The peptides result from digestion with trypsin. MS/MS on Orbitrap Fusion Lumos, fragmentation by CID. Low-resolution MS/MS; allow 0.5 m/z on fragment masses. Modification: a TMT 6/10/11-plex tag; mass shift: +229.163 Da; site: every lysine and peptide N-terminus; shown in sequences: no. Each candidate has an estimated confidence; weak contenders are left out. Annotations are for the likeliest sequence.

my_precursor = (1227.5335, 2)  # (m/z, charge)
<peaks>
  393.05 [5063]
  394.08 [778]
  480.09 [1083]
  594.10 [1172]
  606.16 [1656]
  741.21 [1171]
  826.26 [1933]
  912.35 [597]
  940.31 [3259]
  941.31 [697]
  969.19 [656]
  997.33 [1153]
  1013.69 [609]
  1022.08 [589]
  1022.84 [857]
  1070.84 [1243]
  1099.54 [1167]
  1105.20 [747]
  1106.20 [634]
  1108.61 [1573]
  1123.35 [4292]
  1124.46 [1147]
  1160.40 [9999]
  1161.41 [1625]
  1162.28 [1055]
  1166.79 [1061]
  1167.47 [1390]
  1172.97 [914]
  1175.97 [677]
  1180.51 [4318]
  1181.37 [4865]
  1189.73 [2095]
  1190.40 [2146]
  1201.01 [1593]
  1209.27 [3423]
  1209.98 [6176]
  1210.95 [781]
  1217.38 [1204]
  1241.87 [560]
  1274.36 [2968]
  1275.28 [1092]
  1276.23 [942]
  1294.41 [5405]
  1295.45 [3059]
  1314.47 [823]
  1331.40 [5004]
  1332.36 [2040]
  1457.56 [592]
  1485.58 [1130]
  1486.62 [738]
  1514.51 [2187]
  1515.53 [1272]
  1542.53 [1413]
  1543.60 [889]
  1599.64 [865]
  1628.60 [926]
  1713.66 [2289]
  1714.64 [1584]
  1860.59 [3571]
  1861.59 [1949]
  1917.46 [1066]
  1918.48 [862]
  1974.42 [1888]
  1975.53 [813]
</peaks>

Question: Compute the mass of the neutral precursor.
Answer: Computed: 2453.052 Da. Method: (m/z − 1.00728) × 2.

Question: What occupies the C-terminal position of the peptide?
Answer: The residue is glycine (G).

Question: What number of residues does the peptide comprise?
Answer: A total of 25 residues.

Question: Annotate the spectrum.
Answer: 393.05 [y4], 480.09 [y5], 594.10 [y7], 741.21 [y8], 969.19 [y11], 1123.35 [y13], 1180.51 [y14], 1294.41 [y16], 1514.51 [y18], 1628.60 [y19], 606.16 [b4], 826.26 [b6], 940.31 [b7], 997.33 [b8], 1160.40 [b9], 1217.38 [b10], 1274.36 [b11], 1331.40 [b12], 1485.58 [b14], 1542.53 [b15], 1599.64 [b16], 1713.66 [b17], 1860.59 [b18], 1105.20 [y13-H2O], 1314.47 [b12-NH3], 394.08 [y4 13C], 941.31 [b7 13C], 1106.20 [y13-H2O 13C], 1124.46 [y13 13C], 1161.41 [b9 13C], 1275.28 [b11 13C], 1295.45 [y16 13C], 1332.36 [b12 13C], 1486.62 [b14 13C], 1515.53 [y18 13C], 1543.60 [b15 13C], 1714.64 [b17 13C], 1861.59 [b18 13C]

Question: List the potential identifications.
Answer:
1. GFGDGYNGYGGGPGGGNFGGSPGYG (near certain, 99%)

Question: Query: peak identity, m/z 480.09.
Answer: m/z: 480.09 | Ion: y5 | Description: the last 5 residues (SPGYG), charge 1+

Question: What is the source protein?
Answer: Heterogeneous nuclear ribonucleoproteins A2/B1 (HNRNPA2B1, P22626), residues 239 to 263.

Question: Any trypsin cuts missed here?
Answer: The peptide contains none.

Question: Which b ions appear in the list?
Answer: b4, b6, b7, b8, b9, b10, b11, b12, b14, b15, b16, b17 and b18.